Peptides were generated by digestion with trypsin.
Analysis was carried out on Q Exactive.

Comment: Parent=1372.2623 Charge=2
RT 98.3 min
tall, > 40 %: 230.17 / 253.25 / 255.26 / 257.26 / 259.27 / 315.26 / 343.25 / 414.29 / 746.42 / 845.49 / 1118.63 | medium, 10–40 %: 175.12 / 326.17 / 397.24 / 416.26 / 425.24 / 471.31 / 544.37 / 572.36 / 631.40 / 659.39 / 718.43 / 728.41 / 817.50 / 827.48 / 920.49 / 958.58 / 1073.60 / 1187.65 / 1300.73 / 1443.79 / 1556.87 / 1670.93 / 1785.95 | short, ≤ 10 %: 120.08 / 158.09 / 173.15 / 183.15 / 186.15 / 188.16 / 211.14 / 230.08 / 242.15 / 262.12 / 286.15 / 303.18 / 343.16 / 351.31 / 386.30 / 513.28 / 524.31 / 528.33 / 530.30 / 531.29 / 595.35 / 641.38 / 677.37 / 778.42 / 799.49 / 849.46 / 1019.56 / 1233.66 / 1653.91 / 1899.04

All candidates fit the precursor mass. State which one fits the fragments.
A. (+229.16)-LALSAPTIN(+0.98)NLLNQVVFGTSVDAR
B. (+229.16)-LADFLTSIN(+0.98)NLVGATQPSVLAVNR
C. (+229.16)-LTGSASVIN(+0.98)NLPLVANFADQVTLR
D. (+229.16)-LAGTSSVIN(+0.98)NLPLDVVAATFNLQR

D; (+229.16)-LAGTSSVIN(+0.98)NLPLDVVAATFNLQR. Match counts for b and y ions: 3 for A, 5 for B, 15 for C and 27 for D.

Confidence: confident, 99%
Ion assignments: 175.12 y1 +R; 303.18 y2 +Q; 416.26 y3 +L; 530.30 y4 +N; 677.37 y5 +F; 778.42 y6 +T; 849.46 y7 +A; 920.49 y8 +A; 1019.56 y9 +V; 1118.63 y10 +V; 1233.66 y11 +D; 1443.79 y13 +PL; 1556.87 y14 +L; 1670.93 y15 +N; 1785.95 y16 +N(+0.98); 1899.04 y17 +I; 343.25 b1 +(+229.16)-L; 414.29 b2 +A; 471.31 b3 +G; 572.36 b4 +T; 659.39 b5 +S; 746.42 b6 +S; 845.49 b7 +V; 958.58 b8 +I; 1073.60 b9 +N(+0.98); 1187.65 b10 +N; 1300.73 b11 +L; 158.09 y1-NH3; 286.15 y2-NH3; 513.28 y4-NH3; 1653.91 y15-NH3; 641.38 b5-H2O; 728.41 b6-H2O; 827.48 b7-H2O; 315.26 a1; 386.30 a2; 544.37 a4; 631.40 a5; 718.43 a6; 817.50 a7; 183.15 int LP-CO; 211.14 int LP; 230.08 int N(+0.98)N; 242.15 int LQ; 262.12 int FN; 326.17 int PLD; 343.16 int IN(+0.98)N; 425.24 int PLDV; 524.31 int PLDVV; 595.35 int PLDVVA; 120.08 Imm-F; 230.17 intact tag